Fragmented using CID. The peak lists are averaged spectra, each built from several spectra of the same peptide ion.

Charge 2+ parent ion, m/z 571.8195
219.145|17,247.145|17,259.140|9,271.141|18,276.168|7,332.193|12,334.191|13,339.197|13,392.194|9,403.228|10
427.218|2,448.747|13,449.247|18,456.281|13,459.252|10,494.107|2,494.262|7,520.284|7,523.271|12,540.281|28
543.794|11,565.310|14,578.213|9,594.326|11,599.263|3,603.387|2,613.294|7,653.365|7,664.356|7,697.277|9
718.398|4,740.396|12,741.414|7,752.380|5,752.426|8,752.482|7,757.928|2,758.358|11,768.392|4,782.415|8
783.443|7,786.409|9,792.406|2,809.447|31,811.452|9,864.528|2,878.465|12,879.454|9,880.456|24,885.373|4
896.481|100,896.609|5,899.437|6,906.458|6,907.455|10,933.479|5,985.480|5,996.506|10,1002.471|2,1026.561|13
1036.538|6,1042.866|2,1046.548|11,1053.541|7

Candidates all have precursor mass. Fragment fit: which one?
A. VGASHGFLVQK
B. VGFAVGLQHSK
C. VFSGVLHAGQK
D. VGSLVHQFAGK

C - VFSGVLHAGQK.

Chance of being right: 0.99
Peak labels:
332.193	y3 +GQK
403.228	y4 +A
540.281	y5 +H
653.365	y6 +L
752.426	y7 +V
809.447	y8 +G
896.481	y9 +S
448.747	y9(2+)
247.145	b2 +VF
740.396	b7
811.452	b8 +A
996.506	b10 +GQ
523.271	y5-NH3
792.406	y8-NH3
878.465	y9-H2O
879.454	y9-NH3
1026.561	y10-NH3
219.145	a2
783.443	a8